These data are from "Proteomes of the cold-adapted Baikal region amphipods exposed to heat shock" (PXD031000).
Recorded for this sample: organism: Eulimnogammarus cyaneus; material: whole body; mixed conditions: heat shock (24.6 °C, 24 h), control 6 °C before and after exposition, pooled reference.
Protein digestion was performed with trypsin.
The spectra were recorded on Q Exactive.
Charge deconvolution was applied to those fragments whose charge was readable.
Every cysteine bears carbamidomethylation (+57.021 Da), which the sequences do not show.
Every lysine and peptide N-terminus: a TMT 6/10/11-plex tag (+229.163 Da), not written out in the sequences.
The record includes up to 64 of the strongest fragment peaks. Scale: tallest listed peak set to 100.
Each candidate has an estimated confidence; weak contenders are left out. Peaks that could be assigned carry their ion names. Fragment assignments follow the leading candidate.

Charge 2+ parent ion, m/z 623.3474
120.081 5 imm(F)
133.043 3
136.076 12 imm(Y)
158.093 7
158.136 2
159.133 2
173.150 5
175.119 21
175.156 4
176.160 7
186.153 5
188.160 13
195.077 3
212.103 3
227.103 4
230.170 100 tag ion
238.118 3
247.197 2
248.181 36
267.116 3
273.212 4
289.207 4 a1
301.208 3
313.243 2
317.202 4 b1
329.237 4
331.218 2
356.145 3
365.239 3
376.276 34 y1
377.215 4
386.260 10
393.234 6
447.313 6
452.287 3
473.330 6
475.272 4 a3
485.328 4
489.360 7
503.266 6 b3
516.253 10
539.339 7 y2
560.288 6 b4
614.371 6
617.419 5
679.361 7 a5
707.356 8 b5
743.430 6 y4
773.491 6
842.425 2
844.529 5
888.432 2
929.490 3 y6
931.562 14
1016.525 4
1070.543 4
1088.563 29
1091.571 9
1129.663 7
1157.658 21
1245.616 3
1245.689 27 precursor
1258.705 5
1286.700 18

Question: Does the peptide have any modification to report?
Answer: No, there is none to report.

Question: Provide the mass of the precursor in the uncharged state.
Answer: Using (m/z − 1.00728) × 2, the mass is 1244.680 Da.

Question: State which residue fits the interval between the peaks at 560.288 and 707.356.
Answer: The gap amounts to 147.068; the matching residue is phenylalanine (F) at residue mass 147.068.

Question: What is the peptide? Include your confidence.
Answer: SGEGFYK
How sure: high